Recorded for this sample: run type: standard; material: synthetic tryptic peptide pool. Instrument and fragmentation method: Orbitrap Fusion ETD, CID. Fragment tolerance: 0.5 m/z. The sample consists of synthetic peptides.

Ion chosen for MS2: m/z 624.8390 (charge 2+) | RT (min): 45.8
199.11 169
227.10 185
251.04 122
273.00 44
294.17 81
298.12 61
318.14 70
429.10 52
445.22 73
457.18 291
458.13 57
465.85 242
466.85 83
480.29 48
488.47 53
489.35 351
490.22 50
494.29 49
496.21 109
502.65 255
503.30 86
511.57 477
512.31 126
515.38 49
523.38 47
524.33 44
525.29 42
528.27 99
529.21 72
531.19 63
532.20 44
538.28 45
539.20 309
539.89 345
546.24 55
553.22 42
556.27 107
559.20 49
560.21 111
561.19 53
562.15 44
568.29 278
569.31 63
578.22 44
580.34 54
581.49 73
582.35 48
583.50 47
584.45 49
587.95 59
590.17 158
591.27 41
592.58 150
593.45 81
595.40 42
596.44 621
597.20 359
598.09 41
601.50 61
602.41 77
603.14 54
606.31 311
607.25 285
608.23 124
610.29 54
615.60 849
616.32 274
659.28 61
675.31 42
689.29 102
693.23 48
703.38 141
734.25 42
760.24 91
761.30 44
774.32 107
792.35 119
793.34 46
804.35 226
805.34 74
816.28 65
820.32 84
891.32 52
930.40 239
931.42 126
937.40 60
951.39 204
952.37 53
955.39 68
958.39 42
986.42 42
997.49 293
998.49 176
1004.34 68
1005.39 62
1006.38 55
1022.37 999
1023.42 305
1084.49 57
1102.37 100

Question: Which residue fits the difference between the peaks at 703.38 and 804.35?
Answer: The gap equals 100.97 and corresponds to threonine (T), which has a residue mass of 101.05.

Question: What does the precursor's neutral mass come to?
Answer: Subtract 1.00728 from the m/z and multiply the result by 2: 1247.663 Da.

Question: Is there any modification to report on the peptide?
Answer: Yes, modified as follows: oxidation on M4.

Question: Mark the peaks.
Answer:
y2	294.17
y3	457.18
y4	556.27
y5	703.38
y6	804.35
y7	951.39
y8	1022.37
y8++	511.57
y9++	568.29
b2	227.10
b3	298.12
b4	445.22
b5	546.24
b6	693.23
b7	792.35
b8	955.39
b9	1102.37
y4-H2O	538.28
y4-NH3	539.20
y8-H2O	1004.34
b5-H2O	528.27
b6-H2O	675.31
b7-H2O	774.32
b8-H2O	937.40
b9-H2O	1084.49
a2	199.11
p-H2O++	615.60
y3 isotope	458.13
b7 isotope	793.34
y6 isotope	805.34
y7 isotope	952.37
y8 isotope	1023.42

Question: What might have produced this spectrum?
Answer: LLAM[Oxidation]TFVYFK
Estimated probability: 99%

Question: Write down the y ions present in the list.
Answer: y2, y3, y4, y5, y6, y7, y8 and y9.

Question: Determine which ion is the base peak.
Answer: That peak, m/z 1022.37, is y8: the last 8 residues (AMTFVYFK), charge 1+.